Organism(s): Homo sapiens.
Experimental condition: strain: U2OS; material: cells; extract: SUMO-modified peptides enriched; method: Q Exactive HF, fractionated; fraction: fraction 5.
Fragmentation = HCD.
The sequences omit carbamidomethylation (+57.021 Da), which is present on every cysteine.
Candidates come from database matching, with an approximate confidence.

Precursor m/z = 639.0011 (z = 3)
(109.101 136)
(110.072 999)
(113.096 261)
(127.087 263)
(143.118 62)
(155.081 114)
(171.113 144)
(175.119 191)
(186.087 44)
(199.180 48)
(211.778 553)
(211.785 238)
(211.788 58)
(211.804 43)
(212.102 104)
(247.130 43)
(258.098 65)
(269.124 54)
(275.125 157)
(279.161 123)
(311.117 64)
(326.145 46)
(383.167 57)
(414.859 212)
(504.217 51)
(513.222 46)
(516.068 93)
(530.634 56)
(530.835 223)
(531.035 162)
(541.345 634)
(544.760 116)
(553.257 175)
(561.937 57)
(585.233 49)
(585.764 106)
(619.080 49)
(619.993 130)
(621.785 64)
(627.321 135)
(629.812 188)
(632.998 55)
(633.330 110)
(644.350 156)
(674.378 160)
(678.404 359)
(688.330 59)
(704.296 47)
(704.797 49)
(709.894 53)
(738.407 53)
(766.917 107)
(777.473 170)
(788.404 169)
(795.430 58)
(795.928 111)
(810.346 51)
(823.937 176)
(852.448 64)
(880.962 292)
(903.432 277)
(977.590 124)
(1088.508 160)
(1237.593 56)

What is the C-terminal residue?
R, arginine.

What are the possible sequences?
GPGGGGGGAGGGAQSLVHPGLVR (99%)

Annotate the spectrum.
immonium H at 110.07, y5 at 541.35, y6 at 678.40, y21^2+ at 880.96, a2 at 127.09, y1 at 175.12, y19^2+ at 823.94, y7 at 777.47, y14^2+ at 674.38, internal GL at 171.11, y22^3+ at 619.99, y9 at 977.59, b2 at 155.08, y18^2+ 13C at 795.93, prec-NH3^3+ at 633.33, y17^2+ at 766.92, b3 at 212.10, y20^2+ at 852.45, internal GL-CO at 143.12, y18^2+ at 795.43, b6 at 383.17, b17 at 1237.59, prec-H2O^3+ at 633.00, b4 at 269.12, y16^2+ at 738.41, y15^2+ at 709.89, b13 at 810.35, b5 at 326.15, internal GGA at 186.09